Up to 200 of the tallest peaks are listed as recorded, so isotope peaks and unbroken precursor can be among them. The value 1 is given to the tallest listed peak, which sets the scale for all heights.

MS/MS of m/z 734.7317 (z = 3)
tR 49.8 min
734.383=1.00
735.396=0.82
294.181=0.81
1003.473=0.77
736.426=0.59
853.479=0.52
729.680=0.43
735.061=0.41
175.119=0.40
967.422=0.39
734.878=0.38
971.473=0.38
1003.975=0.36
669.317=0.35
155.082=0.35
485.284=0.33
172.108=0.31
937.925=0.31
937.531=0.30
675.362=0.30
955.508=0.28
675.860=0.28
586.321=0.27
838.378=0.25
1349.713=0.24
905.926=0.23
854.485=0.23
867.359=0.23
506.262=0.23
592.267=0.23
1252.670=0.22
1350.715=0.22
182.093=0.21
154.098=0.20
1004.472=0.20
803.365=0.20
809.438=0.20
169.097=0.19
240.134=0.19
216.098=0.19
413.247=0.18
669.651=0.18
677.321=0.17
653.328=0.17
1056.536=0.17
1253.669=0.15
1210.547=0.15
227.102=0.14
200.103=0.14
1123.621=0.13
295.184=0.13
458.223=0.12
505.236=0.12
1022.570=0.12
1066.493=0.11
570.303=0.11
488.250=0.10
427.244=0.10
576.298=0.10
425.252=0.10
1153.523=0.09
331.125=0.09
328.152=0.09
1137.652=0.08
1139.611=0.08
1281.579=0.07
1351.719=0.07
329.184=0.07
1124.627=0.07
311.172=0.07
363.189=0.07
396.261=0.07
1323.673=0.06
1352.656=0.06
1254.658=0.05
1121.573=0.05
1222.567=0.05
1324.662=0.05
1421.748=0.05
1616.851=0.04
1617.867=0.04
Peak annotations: 294.181 [y2], 506.262 [y4], 653.328 [y5], 1022.570 [y9], 1123.621 [y10], 1252.670 [y11], 1349.713 [y12], 675.362 [y12^2], 1616.851 [y15], 329.184 [b3], 458.223 [b4], 586.321 [b5], 853.479 [b8], 427.244 [b8^2], 1421.748 [b14], 488.250 [y4-H2O], 240.134 [b2-H2O], 311.172 [b3-H2O], 328.152 [internal PET], 396.261 [internal KPAV], 295.184 [y2 13C], 675.860 [y12^2 13C], 854.485 [b8 13C], 1124.627 [y10 13C], 1253.669 [y11 13C], 1350.715 [y12 13C], 1351.719 [y12 13C2], 1617.867 [y15 13C]
Top hit: KEAEKPAVPETAGIKFPDFK (prob. 99%)
Modified residues: none
Chemical formula: C102H160N24O30
Calculated mass: 2201.1732 Da
Matched intensity: 28%
Source protein: DNA methyltransferase 1-associated protein 1 (Dmap1, Q9JI44)
Organism: Mus musculus
Order not shown by the fragments: K1-A3, P6-V8, A12-I14, P17-D18, F19-K20

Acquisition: Organism of origin: Mus musculus. Experimental condition: material: nuclear extract; extract: GFP-trap immunoprecipitate. The protease used was trypsin. Peptides were fragmented with HCD and the spectra were recorded on Q Exactive HF-X.